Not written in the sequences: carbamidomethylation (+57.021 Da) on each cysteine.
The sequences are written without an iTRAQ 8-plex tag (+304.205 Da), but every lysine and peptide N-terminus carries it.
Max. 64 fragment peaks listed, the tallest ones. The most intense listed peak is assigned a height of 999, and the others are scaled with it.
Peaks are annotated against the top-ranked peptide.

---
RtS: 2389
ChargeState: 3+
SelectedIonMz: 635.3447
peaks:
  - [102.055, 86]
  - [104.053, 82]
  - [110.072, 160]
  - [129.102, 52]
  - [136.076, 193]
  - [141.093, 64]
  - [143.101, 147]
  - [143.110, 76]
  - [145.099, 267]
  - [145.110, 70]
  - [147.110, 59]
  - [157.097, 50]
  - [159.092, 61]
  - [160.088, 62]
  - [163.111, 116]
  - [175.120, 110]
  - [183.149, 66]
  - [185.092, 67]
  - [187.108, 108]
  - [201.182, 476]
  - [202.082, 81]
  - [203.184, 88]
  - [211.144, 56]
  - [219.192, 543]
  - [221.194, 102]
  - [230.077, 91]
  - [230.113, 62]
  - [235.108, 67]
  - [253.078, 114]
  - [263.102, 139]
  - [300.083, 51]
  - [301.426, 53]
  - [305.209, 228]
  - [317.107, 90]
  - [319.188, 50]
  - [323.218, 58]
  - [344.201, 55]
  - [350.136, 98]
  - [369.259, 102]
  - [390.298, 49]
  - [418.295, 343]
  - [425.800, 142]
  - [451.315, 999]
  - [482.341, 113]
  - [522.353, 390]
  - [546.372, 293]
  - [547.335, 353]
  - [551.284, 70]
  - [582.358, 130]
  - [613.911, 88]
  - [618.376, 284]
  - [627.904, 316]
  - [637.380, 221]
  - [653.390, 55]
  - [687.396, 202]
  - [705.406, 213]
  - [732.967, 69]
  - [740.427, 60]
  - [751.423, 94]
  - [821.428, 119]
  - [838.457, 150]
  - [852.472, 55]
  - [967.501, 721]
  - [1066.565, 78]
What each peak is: 102.055 is imm. E | 187.108 is internal VS | 202.082 is internal SN | 230.077 is internal ND | 235.108 is internal SF | 263.102 is internal FD | 305.209 is whole tag | 317.107 is internal SND | 350.136 is internal SFD | 390.298 is a1 | 418.295 is b1 | 451.315 is y1 | 522.353 is y2 | 547.335 is b2 | 618.376 is b3 | 637.380 is y3 | 687.396 is b4-H2O | 705.406 is b4 | 751.423 is y4 | 821.428 is y5-NH3 | 838.457 is y5 | 852.472 is b5 | 967.501 is b6 | 1066.565 is b7
Candidate: LEASFDVSNDAK
Confidence in the match: near certain, 99%
Modifications: only the fixed ones; Elemental formula: C69[13C]14H134N20[15N]2O28; Calculated monoisotopic mass: 1903.0148 Da; Bond coverage: 11 of 11; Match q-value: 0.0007; Observed mass: 1903.012 Da; Order not fixed by the main ion series: none

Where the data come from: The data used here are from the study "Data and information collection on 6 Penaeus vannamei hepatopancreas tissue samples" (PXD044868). organism=Penaeus vannamei. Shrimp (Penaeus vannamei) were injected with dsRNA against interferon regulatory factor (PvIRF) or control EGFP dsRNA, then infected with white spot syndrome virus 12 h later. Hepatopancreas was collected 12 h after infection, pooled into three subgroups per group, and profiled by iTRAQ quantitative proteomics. Conditions of this sample: material: hepatopancreas; treatment: white spot syndrome virus infection; time: 12 h post infection. The enzyme used for digestion was trypsin. MS/MS acquired on Q Exactive HF.